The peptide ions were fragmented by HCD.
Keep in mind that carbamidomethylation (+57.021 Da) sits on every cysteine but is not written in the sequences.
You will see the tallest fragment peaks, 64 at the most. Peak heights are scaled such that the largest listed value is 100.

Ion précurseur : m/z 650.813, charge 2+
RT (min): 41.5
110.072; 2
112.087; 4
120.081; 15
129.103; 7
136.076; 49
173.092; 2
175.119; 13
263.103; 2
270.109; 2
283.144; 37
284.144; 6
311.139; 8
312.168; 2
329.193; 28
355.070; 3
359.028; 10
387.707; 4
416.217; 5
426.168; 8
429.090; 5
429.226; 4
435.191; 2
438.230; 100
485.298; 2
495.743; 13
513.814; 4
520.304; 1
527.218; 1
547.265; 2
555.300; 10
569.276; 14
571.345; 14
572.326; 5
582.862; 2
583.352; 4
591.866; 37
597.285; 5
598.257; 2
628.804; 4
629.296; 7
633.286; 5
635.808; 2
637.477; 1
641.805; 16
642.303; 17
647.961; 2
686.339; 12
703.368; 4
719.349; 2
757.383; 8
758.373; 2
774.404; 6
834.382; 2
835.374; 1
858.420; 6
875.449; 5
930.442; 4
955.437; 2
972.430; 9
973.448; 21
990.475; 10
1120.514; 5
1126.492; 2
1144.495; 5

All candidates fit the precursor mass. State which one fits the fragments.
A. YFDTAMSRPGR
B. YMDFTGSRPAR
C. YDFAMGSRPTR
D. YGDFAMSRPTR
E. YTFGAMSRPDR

YFDTAMSRPGR, choice A.

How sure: almost certain, 99%
What each peak is: {"175.119": "y1+", "329.193": "y3+", "485.298": "y4+", "572.326": "y5+", "703.368": "y6+", "774.404": "y7+", "387.707": "y7++", "875.449": "y8+", "438.230": "y8++", "990.475": "y9+", "495.743": "y9++", "569.276": "y10++", "311.139": "b2+", "426.168": "b3+", "527.218": "b4+", "598.257": "b5+", "972.430": "b8+", "1126.492": "b10+", "312.168": "y3-NH3+", "555.300": "y5-NH3+", "686.339": "y6-NH3+", "757.383": "y7-NH3+", "858.420": "y8-NH3+", "429.226": "y8-H2O++", "973.448": "y9-NH3+", "1120.514": "y10-NH3+", "283.144": "a2+", "641.805": "prec-H2O++", "642.303": "prec-NH3++", "173.092": "internal-TA", "263.103": "internal-FD", "435.191": "internal-FDTA", "112.087": "immonium R-NH3", "120.081": "immonium F", "136.076": "immonium Y"}